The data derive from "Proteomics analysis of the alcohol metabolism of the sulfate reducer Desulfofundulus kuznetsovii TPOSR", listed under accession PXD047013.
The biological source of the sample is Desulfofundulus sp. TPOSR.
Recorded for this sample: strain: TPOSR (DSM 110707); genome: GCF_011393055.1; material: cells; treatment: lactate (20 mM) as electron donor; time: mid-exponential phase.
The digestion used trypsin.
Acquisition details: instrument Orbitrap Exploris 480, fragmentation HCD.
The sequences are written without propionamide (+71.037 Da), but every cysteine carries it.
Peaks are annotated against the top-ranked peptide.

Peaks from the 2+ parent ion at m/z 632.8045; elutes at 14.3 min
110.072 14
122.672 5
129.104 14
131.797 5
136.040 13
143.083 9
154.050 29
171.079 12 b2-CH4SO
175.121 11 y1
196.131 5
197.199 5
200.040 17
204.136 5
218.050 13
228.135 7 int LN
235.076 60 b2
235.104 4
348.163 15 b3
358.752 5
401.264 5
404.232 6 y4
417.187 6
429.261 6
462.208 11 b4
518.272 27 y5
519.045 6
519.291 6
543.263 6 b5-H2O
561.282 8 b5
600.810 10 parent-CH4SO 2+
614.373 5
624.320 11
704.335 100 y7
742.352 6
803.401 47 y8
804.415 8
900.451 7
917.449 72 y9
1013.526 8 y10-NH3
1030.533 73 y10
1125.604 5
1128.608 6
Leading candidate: SM(ox)LNVADNTGAR (99%)
Calculated monoisotopic mass: 1263.5877 Da
Matched intensity: 68%
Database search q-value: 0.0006
From protein: Large ribosomal subunit protein uL14 (rplN, A0A1M6G8W2)